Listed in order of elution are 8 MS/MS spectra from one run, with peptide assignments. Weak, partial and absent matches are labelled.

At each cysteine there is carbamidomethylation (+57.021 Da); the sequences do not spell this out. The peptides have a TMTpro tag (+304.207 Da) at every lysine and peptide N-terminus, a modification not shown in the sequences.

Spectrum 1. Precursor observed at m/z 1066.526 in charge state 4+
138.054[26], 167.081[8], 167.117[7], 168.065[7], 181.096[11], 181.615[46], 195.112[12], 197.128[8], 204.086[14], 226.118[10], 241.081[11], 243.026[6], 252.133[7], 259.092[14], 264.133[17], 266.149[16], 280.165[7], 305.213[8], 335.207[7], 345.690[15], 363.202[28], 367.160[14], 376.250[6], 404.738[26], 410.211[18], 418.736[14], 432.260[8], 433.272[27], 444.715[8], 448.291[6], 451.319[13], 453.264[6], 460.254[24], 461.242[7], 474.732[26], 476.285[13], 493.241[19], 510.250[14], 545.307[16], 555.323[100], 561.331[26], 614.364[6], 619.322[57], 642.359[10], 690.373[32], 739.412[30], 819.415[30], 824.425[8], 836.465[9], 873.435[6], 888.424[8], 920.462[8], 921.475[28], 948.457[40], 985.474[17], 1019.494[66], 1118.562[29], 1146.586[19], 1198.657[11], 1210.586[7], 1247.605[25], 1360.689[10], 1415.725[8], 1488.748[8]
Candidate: QQEEEAVELQPPPPAPLS[+79.9663]PPPPAPTAPQPPGDPLM[+15.9949]SR [80%]; QQEEEAVELQPPPPAPLSPPPPAPT[+79.9663]APQPPGDPLM[+15.9949]SR [10%]
The site of the modification is ambiguous.
Ions assigned, assuming the first:
* 619.322 = y5
* 888.424 = y8
* 444.715 = y8++
* 985.474 = y9
* 493.241 = y9++
* 1210.586 = y11
* 433.272 = b1
* 561.331 = b2
* 690.373 = b3
* 819.415 = b4
* 948.457 = b5
* 1019.494 = b6
* 1118.562 = b7
* 1247.605 = b8
* 1360.689 = b9
* 1488.748 = b10
* 555.323 = y5-CH4SO
* 824.425 = y8-CH4SO
* 921.475 = y9-CH4SO
* 461.242 = y9-CH4SO++
* 1146.586 = y11-CH4SO
* 1415.725 = y14-CH4SO
* 920.462 = a5
* 252.133 = internal-PPG
* 266.149 = internal-PPA
* 363.202 = internal-PPPA
* 367.160 = internal-PPGD
* 460.254 = internal-PPPPA
* 476.285 = internal-PPAPL
* 305.213 = whole tag

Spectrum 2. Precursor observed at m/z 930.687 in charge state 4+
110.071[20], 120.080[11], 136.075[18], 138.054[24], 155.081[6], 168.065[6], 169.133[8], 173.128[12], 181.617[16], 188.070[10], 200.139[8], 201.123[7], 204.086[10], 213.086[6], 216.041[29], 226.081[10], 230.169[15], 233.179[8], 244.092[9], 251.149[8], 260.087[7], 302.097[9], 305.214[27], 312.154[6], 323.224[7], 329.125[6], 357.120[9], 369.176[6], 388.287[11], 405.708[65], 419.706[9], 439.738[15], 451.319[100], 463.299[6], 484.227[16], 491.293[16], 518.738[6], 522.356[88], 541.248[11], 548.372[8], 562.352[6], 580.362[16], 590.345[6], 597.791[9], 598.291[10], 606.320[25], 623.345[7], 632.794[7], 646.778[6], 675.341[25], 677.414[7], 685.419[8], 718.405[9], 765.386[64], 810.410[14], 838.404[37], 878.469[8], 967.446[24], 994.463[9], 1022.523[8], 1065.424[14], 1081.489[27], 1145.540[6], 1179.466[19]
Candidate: WDS[+79.9663]YENLSADGEVLHTQGPVDGSLY[+79.9663]AK [90%]
Calculated mass: 3718.7090 Da
Ions assigned:
* 451.319 = y1
* 522.356 = y2
* 765.386 = y3
* 878.469 = y4
* 439.738 = y4++
* 1022.523 = y6
* 810.410 = y12++
* 491.293 = b1
* 606.320 = b2
* 1065.424 = b5
* 1179.466 = b6
* 675.341 = b3-H3PO4
* 838.404 = b4-H3PO4
* 967.446 = b5-H3PO4
* 1081.489 = b6-H3PO4
* 463.299 = a1
* 155.081 = internal-GP
* 173.128 = internal-LS-CO
* 201.123 = internal-LS
* 226.081 = internal-EN-H2O
* 244.092 = internal-EN
* 251.149 = internal-LH
* 260.087 = internal-DGS
* 302.097 = internal-DGE
* 312.154 = internal-PVD
* 329.125 = internal-LY[+79.9663]-CO
* 357.120 = internal-LY[+79.9663]
* 369.176 = internal-GPVD
* 110.071 = immonium H
* 136.075 = immonium Y
* 216.041 = immonium Y(ph)
* 305.214 = whole tag

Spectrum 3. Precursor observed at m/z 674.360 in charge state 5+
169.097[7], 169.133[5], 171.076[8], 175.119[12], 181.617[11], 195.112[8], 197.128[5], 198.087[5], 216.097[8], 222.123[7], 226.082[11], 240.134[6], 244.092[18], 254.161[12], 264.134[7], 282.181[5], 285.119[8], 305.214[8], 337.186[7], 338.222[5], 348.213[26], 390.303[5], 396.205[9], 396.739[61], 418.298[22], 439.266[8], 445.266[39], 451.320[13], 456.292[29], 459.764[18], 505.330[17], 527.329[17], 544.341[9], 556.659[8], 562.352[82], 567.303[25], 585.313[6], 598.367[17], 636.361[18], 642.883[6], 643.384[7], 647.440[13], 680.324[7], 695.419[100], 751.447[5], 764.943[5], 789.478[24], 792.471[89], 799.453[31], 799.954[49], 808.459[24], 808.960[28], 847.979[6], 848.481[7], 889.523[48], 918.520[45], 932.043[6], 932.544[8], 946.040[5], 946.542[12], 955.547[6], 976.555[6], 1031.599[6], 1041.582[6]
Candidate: LSGINEIPRPFS[+79.9663]PPVTSNTSPPPAAPLAR [95%]
Calculated mass: 3366.7662 Da
Ions assigned:
* 175.119 = y1
* 456.292 = y4
* 527.329 = y5
* 598.367 = y6
* 695.419 = y7
* 348.213 = y7++
* 792.471 = y8
* 396.739 = y8++
* 889.523 = y9
* 445.266 = y9++
* 976.555 = y10
* 418.298 = b1
* 505.330 = b2
* 562.352 = b3
* 789.478 = b5
* 918.520 = b6
* 1031.599 = b7
* 642.883 = b9++
* 764.943 = b11++
* 439.266 = y4-NH3
* 544.341 = b3-H2O
* 799.453 = b12-H3PO4++
* 847.979 = b13-H3PO4++
* 946.040 = b15-H3PO4++
* 390.303 = a1
* 169.097 = internal-PA
* 169.133 = internal-PV-CO
* 195.112 = internal-PP
* 197.128 = internal-PV
* 198.087 = internal-NT-H2O
* 216.097 = internal-NT
* 226.082 = internal-NE-H2O
* 240.134 = internal-PAA
* 244.092 = internal-NE
* 254.161 = internal-PR
* 282.181 = internal-APL
* 337.186 = internal-PPAA
* 305.214 = whole tag
* 643.384 = b9++ isotope
* 799.954 = b12-H3PO4++ isotope
* 848.481 = b13-H3PO4++ isotope

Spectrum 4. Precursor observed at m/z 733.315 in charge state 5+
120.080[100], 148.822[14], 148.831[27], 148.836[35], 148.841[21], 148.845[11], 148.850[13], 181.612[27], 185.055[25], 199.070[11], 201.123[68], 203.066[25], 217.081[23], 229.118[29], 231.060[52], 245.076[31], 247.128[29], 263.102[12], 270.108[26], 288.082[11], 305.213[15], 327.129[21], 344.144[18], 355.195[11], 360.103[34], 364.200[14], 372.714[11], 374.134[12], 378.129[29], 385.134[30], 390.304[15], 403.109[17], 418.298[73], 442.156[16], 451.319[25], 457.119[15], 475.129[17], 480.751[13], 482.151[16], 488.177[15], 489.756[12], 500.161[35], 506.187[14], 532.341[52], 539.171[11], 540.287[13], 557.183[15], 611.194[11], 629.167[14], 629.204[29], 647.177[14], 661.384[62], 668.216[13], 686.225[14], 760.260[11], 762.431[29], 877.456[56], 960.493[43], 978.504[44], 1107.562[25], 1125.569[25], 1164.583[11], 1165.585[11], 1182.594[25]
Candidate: INETDTFGPGDDDEIQFDDIGDDDEDIDDI [90%]
Calculated mass: 3661.5400 Da
Ions assigned:
* 247.128 = y2
* 418.298 = b1
* 532.341 = b2
* 661.384 = b3
* 762.431 = b4
* 877.456 = b5
* 978.504 = b6
* 1125.569 = b7
* 1182.594 = b8
* 229.118 = y2-H2O
* 344.144 = y3-H2O
* 960.493 = b6-H2O
* 1107.562 = b7-H2O
* 1164.583 = b8-H2O
* 390.304 = a1
* 199.070 = internal-TD-H2O
* 203.066 = internal-DD-CO
* 217.081 = internal-TD
* 231.060 = internal-DD
* 245.076 = internal-DE
* 263.102 = internal-FD
* 270.108 = internal-PGD
* 288.082 = internal-GDD
* 327.129 = internal-GPGD
* 360.103 = internal-DDE
* 378.129 = internal-FDD
* 385.134 = internal-PGDD
* 403.109 = internal-GDDD
* 475.129 = internal-DDDE
* 500.161 = internal-PGDDD
* 506.187 = internal-QFDD
* 629.204 = internal-PGDDDE
* 120.080 = immonium F
* 305.213 = whole tag
* 1165.585 = b8-H2O isotope

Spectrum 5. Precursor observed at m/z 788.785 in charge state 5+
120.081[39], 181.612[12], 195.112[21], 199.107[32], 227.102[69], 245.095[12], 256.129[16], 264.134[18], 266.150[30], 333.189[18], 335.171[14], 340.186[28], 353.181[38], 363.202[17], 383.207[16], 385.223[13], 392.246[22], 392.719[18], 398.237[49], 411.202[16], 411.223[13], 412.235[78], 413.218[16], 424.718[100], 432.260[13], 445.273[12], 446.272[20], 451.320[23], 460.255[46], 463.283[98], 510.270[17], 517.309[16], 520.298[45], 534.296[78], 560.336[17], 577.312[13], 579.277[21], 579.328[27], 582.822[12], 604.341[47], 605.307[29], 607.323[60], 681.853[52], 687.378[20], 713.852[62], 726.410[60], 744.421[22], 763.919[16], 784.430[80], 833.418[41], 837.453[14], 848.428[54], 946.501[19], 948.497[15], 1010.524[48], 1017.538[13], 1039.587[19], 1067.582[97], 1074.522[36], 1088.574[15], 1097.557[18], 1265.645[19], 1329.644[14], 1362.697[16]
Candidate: SAPPS[+79.9663]PPFPPPPAFPELAACTPPASPEPM[+15.9949]SALASR [90%]
Calculated mass: 3938.8949 Da
Ions assigned:
* 333.189 = y3
* 446.272 = y4
* 517.309 = y5
* 604.341 = y6
* 848.428 = y8
* 424.718 = y8++
* 1074.522 = y10
* 1329.644 = y13
* 713.852 = y14++
* 392.246 = b1
* 463.283 = b2
* 560.336 = b3
* 687.378 = y7-CH4SO
* 784.430 = y8-CH4SO
* 392.719 = y8-CH4SO++
* 1010.524 = y10-CH4SO
* 1097.557 = y11-CH4SO
* 1265.645 = y13-CH4SO
* 1362.697 = y14-CH4SO
* 681.853 = y14-CH4SO++
* 445.273 = b2-H2O
* 726.410 = b5-H3PO4
* 1067.582 = b8-H3PO4
* 256.129 = internal-PAS
* 266.150 = internal-APP
* 340.186 = internal-PEL
* 353.181 = internal-PPAS
* 363.202 = internal-PPPA
* 411.223 = internal-PELA
* 413.218 = internal-PPAF
* 460.255 = internal-PPPPA
* 510.270 = internal-PPPAF
* 579.277 = internal-PPASPE
* 607.323 = internal-PPPPAF
* 120.081 = immonium F

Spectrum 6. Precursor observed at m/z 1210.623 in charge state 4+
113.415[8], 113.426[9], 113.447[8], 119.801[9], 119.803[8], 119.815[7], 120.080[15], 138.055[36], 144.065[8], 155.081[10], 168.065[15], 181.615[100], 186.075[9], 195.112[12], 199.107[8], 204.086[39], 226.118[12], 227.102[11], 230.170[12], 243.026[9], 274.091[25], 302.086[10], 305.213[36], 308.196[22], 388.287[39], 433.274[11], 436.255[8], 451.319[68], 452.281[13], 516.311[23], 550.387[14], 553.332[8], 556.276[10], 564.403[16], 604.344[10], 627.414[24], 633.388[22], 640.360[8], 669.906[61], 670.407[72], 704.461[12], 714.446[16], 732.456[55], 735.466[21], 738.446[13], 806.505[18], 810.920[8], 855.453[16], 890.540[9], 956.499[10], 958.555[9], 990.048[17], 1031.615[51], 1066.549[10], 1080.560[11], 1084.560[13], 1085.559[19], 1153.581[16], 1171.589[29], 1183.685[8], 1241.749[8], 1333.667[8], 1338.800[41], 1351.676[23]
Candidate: FTSSQTQSPT[+79.9663]PPKPPS[+79.9663]PSFELGLSSFPPLPGAAGNLK [40%]; FTSSQTQSPT[+79.9663]PPKPPSPS[+79.9663]FELGLSSFPPLPGAAGNLK [10%]; FTSSQTQSPT[+79.9663]PPKPPSPSFELGLS[+79.9663]SFPPLPGAAGNLK [10%]; FTSSQTQSPTPPKPPS[+79.9663]PSFELGLS[+79.9663]SFPPLPGAAGNLK [5%]; something unlisted [35%]
The site of the modification is ambiguous.
Ions assigned, assuming the first:
* 451.319 = y1
* 564.403 = y2
* 735.466 = y4
* 806.505 = y5
* 1031.615 = y8
* 516.311 = y8++
* 1241.749 = y10
* 1338.800 = y11
* 669.906 = y11++
* 452.281 = b1
* 553.332 = b2
* 640.360 = b3
* 855.453 = b5
* 956.499 = b6
* 1084.560 = b7
* 1171.589 = b8
* 1066.549 = b7-H2O
* 1153.581 = b8-H2O
* 1351.676 = b10-H3PO4
* 226.118 = internal-PGA
* 308.196 = internal-PPL
* 436.255 = internal-PLPGA
* 627.414 = internal-PPK
* 120.080 = immonium F
* 305.213 = whole tag
* 670.407 = y11++ isotope

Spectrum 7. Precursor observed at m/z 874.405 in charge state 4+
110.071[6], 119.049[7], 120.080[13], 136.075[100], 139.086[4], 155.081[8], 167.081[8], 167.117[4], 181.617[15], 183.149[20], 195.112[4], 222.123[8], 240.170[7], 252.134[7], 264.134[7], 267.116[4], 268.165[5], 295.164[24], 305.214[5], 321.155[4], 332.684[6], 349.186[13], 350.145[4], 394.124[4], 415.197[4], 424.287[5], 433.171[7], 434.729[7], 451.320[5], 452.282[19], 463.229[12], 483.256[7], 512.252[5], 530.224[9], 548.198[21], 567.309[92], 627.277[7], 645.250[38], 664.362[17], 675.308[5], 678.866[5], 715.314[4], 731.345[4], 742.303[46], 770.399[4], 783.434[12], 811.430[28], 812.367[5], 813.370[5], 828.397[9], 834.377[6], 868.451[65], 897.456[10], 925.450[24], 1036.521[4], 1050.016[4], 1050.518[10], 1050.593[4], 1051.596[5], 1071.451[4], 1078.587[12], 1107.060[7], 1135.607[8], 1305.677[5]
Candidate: FDPFGPIGTS[+79.9663]PPGPNPDHLPPPGYDDMYL [60%]; FDPFGPIGTSPPGPNPDHLPPPGY[+79.9663]DDMYL [20%]; FDPFGPIGT[+79.9663]SPPGPNPDHLPPPGYDDMYL [10%]
The site of the modification is ambiguous.
Ions assigned, assuming the first:
* 295.164 = y2
* 452.282 = b1
* 567.309 = b2
* 664.362 = b3
* 811.430 = b4
* 868.451 = b5
* 1078.587 = b7
* 1135.607 = b8
* 1305.677 = b10-H3PO4
* 424.287 = a1
* 783.434 = a4
* 1050.593 = a7
* 155.081 = internal-GP
* 167.117 = internal-PP-CO
* 195.112 = internal-PP
* 252.134 = internal-PPG
* 268.165 = internal-GPI
* 349.186 = internal-PPGP
* 350.145 = internal-PDH
* 394.124 = internal-YDD
* 415.197 = internal-PPGY
* 433.171 = internal-PGYD
* 463.229 = internal-PDHL
* 512.252 = internal-PPPGY
* 530.224 = internal-PPGYD
* 548.198 = internal-PGYDD
* 627.277 = internal-PPPGYD
* 645.250 = internal-PPGYDD
* 110.071 = immonium H
* 120.080 = immonium F
* 136.075 = immonium Y
* 305.214 = whole tag
* 1051.596 = a7 isotope

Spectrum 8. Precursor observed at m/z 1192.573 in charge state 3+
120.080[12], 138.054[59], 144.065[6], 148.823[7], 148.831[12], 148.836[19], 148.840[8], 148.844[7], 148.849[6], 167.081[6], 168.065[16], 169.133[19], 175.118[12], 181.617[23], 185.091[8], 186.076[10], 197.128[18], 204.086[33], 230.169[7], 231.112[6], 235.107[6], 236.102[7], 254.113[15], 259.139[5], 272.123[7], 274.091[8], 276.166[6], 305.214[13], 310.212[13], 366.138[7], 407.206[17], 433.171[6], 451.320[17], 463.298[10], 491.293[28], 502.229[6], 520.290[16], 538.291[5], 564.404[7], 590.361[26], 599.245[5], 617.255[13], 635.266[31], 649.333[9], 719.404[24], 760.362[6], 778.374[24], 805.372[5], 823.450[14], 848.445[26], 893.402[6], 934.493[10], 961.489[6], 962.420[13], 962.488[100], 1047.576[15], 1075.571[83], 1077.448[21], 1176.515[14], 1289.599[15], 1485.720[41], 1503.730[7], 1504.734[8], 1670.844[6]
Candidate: WVEENIPSSFTDVALPVLVDS[+79.9663]DEEIMTR [99%]
Calculated mass: 3574.7115 Da
Ions assigned:
* 175.118 = y1
* 276.166 = y2
* 407.206 = y3
* 520.290 = y4
* 649.333 = y5
* 778.374 = y6
* 893.402 = y7
* 491.293 = b1
* 590.361 = b2
* 719.404 = b3
* 848.445 = b4
* 962.488 = b5
* 1075.571 = b6
* 259.139 = y2-NH3
* 760.362 = y6-H2O
* 962.420 = y8-H3PO4
* 1077.448 = y9-H3PO4
* 1176.515 = y10-H3PO4
* 1289.599 = y11-H3PO4
* 1485.720 = y13-H3PO4
* 463.298 = a1
* 934.493 = a5
* 1047.576 = a6
* 167.081 = internal-PS-H2O
* 169.133 = internal-PV-CO
* 185.091 = internal-PS
* 197.128 = internal-PV
* 235.107 = internal-SF
* 254.113 = internal-PSS-H2O
* 272.123 = internal-PSS
* 310.212 = internal-LPV
* 635.266 = internal-PSSFTD
* 120.080 = immonium F
* 305.214 = whole tag

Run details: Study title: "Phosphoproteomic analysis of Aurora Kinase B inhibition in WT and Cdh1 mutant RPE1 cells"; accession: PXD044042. Sample from Homo sapiens. The study asks how inhibition of Aurora kinase B with barasertib changes protein phosphorylation in wild-type and Cdh1 mutant RPE1 cells. Conditions were multiplexed with TMT16 labelling, and phosphopeptides were enriched and analysed; both runs hold the pooled labelled mix. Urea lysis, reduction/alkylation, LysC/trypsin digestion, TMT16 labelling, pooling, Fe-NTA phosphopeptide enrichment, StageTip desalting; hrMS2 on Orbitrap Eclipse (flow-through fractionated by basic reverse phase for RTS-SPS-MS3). Conditions of this sample: strain: RPE1; material: cells; tmt mix: wild type and Cdh1 mutant, barasertib and untreated. Peptides were produced with trypsin as the protease. Tandem mass spectra were obtained on Orbitrap Eclipse by means of HCD fragmentation.